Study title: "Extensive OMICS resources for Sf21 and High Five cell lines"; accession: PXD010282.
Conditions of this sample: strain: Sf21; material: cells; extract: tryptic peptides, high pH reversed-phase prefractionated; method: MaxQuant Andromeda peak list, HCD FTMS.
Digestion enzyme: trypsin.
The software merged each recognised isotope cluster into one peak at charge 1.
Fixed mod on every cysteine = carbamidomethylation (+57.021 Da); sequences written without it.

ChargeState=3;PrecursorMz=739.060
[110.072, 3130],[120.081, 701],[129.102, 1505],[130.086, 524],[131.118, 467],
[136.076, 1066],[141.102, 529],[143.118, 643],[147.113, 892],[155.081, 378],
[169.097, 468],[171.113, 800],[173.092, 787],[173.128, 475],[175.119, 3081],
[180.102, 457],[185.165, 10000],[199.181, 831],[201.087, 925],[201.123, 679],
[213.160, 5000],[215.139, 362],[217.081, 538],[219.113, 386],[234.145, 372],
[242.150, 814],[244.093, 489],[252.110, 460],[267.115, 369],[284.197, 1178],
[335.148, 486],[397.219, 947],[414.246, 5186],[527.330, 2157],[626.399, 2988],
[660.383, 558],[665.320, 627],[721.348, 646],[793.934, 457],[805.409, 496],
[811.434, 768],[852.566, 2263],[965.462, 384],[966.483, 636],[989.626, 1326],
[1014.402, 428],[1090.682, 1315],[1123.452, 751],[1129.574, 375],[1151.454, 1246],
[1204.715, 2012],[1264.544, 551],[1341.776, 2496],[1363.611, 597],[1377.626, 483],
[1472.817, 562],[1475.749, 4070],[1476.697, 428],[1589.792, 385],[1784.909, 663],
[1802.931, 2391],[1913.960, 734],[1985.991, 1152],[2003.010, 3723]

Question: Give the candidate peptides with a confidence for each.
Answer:
1. LVAESENMHNTHIIVIPAAR	99%

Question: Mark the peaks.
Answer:
- y(1) +R, 175.119
- y(4) +PAA, 414.246
- y(5) +I, 527.330
- y(6) +V, 626.399
- y(8) +II, 852.566
- y(9) +H, 989.626
- y(10) +T, 1090.682
- y(11) +N, 1204.715
- y(12) +H, 1341.776
- y(13) +M, 1472.817
- y(14)^2 +N, 793.934
- y(16) +SE, 1802.931
- y(18) +AE, 2003.010
- b(2) +LV, 213.160
- b(3) +A, 284.197
- b(12), 1363.611
- b(13) +I, 1476.697
- y(4)-NH3, 397.219
- y(17)-H2O, 1913.960
- y(18)-NH3, 1985.991
- b(16)-NH3, 1784.909
- a(2), 185.165
- internal PA-CO, 141.102
- internal VA-CO, 143.118
- internal PA, 169.097
- internal VA, 171.113
- internal AE-CO, 173.092
- internal AE, 201.087
- internal ES, 217.081
- internal EN, 244.093
- internal HN, 252.110
- imm(H), 110.072